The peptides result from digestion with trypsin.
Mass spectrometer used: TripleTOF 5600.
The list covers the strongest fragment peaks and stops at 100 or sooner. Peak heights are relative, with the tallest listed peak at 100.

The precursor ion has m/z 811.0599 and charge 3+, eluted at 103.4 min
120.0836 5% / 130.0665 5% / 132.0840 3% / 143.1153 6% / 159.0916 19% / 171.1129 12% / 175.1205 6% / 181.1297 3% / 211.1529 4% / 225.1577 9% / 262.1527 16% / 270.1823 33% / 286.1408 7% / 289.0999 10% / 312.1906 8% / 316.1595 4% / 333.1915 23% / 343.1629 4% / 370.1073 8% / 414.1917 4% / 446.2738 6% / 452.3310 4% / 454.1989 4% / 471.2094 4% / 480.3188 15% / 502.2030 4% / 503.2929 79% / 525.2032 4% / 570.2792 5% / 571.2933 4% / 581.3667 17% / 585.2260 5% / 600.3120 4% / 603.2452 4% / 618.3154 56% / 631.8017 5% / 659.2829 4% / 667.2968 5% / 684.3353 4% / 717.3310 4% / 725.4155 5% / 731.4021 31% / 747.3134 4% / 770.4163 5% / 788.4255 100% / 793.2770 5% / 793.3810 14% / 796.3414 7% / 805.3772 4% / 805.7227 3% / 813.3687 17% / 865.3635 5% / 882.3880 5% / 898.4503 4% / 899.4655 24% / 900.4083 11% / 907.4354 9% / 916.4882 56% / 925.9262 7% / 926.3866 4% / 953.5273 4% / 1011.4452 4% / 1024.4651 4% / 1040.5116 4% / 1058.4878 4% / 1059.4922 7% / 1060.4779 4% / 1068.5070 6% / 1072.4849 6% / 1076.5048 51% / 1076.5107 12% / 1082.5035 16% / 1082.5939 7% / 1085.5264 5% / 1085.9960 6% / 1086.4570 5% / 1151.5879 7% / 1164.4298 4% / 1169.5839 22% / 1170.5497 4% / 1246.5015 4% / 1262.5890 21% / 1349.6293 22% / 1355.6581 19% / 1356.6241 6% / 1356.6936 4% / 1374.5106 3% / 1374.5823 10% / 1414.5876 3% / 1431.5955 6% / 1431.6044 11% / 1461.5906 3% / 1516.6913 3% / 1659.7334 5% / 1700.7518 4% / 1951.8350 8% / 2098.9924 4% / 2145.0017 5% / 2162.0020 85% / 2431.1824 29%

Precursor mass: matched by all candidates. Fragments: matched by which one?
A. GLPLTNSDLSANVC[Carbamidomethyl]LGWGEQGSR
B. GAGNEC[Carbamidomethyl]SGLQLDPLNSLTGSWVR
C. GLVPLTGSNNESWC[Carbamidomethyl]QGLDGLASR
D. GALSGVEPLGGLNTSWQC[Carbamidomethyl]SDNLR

Answer: C (GLVPLTGSNNESWC[Carbamidomethyl]QGLDGLASR). The b and y ions that match come to 5 for A, 1 for B, 24 for C and 1 for D.

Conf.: 99%
Peaks accounted for: {"175.12": "y1 +R", "262.15": "y2 +S", "333.19": "y3 +A", "446.27": "y4 +L", "503.29": "y5 +G", "618.32": "y6 +D", "731.40": "y7 +L", "788.43": "y8 +G", "916.49": "y9 +Q", "1076.51": "y10 +C[Carbamidomethyl]", "1262.59": "y11 +W", "631.80": "y11(2+)", "1349.63": "y12 +S", "1951.84": "y18", "2162.00": "y20 +PL", "171.11": "b2 +GL", "270.18": "b3 +V", "480.32": "b5 +PL", "581.37": "b6 +T", "725.42": "b8 +GS", "1169.58": "b12", "1355.66": "b13 +W", "1700.75": "b16 +C[Carbamidomethyl]QG", "2098.99": "b20", "316.16": "y3-NH3", "600.31": "y6-H2O", "770.42": "y8-H2O", "899.47": "y9-NH3", "1059.49": "y10-NH3", "1024.47": "y19-NH3(2+)", "2145.00": "y20-NH3", "1072.48": "y20-H2O(2+)", "1151.59": "b12-H2O", "143.12": "a2", "805.38": "precursor-NH3(3+)", "2431.18": "precursor", "286.14": "GLD internal", "312.19": "PLT internal", "343.16": "GLDG internal", "159.09": "imm(W)"}